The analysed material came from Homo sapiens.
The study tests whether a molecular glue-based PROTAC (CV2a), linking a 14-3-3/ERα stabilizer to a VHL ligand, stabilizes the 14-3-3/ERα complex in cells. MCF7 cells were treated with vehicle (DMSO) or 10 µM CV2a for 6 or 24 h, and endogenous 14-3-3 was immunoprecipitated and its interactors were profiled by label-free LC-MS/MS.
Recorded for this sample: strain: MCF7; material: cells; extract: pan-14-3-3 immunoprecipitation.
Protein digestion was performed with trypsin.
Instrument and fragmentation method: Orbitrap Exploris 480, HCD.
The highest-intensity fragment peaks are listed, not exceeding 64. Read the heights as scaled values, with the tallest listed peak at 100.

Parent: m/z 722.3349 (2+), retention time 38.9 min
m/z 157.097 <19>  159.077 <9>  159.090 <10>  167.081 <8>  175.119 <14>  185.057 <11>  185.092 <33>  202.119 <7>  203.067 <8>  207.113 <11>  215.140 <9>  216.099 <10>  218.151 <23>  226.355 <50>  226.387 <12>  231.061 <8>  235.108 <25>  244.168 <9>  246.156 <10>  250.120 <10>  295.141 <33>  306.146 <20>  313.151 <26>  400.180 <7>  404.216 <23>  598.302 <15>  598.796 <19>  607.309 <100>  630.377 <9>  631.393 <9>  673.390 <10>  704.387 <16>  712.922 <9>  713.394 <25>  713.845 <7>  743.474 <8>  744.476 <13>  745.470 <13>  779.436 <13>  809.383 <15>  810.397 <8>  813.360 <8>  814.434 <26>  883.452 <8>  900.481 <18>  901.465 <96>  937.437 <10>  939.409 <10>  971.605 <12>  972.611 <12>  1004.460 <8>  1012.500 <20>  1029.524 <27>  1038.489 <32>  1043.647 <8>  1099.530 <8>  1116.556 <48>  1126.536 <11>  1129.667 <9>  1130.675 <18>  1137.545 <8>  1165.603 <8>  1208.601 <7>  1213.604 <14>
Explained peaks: y2 +AK (218.151); y4 +GE (404.216); y8 (814.434); y9 +S (901.465); y10 +Q (1029.524); y11 +S (1116.556); y12 +P (1213.604); y12++ (607.309); b2 +DD (231.061); y9-H2O (883.452); y10-NH3 (1012.500); y11-NH3 (1099.530); y12-H2O++ (598.302); y12-NH3++ (598.796); a2 (203.067); PS-CO internal (157.097); PS-H2O internal (167.081); PS internal (185.092); SQ internal (216.099); PSQ-H2O internal (295.141); PSQ internal (313.151)
Suggested sequence: DDPSQSTN[Ammonia-loss]VLGEAK
Match confidence: 0.70
Competing matches: none of these - 0.30